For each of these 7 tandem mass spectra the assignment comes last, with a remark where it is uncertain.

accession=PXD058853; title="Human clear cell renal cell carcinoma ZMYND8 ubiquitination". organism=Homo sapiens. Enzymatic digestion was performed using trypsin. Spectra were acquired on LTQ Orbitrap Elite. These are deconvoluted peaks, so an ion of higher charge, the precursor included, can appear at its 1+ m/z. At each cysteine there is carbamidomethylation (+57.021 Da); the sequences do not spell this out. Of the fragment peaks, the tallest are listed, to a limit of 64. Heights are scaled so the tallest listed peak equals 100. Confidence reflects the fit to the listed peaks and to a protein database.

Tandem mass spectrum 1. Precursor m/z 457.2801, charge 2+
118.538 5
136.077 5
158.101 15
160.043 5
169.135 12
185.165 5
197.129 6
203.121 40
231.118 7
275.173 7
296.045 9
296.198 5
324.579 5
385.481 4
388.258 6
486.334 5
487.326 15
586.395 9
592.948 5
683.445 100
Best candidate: unidentified

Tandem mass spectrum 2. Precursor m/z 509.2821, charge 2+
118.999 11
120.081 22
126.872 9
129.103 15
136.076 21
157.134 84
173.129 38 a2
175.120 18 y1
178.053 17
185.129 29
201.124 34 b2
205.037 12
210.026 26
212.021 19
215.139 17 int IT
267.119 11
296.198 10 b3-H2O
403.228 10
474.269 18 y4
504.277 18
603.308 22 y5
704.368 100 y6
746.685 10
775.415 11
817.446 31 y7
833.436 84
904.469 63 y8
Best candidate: ISITEGIER
Est. probability: 0.98
Other possibilities: n/a
Monoisotopic mass: 1016.5502 Da; Intensity explained: 46%; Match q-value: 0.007; Protein match: Desmoplakin (DSP, P15924)

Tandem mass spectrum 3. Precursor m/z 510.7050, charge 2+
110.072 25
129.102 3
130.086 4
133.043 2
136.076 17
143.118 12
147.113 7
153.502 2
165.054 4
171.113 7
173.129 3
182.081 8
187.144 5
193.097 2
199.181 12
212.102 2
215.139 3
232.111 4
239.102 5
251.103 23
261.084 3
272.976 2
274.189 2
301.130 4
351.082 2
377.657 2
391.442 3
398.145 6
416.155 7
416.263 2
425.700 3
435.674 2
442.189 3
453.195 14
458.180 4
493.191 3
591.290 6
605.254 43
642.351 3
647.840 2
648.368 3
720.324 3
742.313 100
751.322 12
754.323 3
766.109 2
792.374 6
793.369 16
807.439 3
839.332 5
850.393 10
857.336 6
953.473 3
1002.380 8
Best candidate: not identified

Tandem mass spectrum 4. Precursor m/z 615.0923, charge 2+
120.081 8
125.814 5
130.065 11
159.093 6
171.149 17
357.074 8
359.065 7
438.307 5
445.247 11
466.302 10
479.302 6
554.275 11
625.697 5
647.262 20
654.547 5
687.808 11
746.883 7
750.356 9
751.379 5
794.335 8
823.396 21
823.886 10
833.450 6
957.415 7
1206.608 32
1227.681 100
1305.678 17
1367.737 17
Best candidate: unknown

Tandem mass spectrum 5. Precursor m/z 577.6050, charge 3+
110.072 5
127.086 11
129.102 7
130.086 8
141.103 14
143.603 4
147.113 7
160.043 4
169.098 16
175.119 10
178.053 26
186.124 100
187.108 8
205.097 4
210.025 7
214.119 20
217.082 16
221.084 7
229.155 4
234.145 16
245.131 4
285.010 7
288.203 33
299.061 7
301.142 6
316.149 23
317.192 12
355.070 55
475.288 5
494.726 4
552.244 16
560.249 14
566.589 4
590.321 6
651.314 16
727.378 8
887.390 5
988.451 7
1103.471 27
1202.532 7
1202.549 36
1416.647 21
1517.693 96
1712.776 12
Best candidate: no confident match

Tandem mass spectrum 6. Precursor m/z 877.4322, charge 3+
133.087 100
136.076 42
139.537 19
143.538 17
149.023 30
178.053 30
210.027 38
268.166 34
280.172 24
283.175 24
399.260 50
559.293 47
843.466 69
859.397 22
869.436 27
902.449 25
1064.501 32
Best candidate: no peptide assigned

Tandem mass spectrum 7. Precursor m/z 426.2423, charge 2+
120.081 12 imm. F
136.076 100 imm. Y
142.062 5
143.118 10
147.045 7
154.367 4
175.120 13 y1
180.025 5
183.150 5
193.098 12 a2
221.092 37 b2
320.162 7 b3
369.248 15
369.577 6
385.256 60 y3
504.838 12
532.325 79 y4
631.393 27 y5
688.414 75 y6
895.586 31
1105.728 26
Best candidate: YGVFPLR
Est. probability: 0.80
Other possibilities: n/a